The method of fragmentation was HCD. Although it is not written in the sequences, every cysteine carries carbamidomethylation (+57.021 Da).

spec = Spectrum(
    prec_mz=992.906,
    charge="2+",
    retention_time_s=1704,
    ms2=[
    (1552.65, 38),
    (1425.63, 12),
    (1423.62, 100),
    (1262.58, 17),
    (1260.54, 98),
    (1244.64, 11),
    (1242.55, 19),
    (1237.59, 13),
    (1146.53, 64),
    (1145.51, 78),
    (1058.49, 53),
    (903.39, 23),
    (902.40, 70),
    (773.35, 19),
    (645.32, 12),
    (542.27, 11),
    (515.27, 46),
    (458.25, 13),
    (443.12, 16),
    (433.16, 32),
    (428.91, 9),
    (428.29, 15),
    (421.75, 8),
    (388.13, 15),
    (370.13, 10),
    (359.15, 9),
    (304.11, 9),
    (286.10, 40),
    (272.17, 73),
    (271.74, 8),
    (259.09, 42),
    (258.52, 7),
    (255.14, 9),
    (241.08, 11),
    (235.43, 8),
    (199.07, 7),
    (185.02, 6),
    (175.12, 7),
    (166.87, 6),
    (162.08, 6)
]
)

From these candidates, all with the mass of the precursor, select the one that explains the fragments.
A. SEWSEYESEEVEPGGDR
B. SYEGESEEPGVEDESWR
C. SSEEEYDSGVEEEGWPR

SSEEEYDSGVEEEGWPR, listed as C.

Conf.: 0.99
Identified fragments: 1423.62 y12 | 1260.54 y11 | 1145.51 y10 | 272.17 y2 | 902.40 y7 | 1058.49 y9 | 515.27 y4 | 259.09 internal EE | 286.10 b3-18 | 1552.65 y13 | 433.16 b4 | 773.35 y6 | 1242.55 y11-18 | 388.13 internal EEE | 458.25 y3 | 241.08 internal EE-18 | 370.13 internal EEE-18 | 255.14 y2-17 | 304.11 b3 | 359.15 internal DSGV | 175.12 y1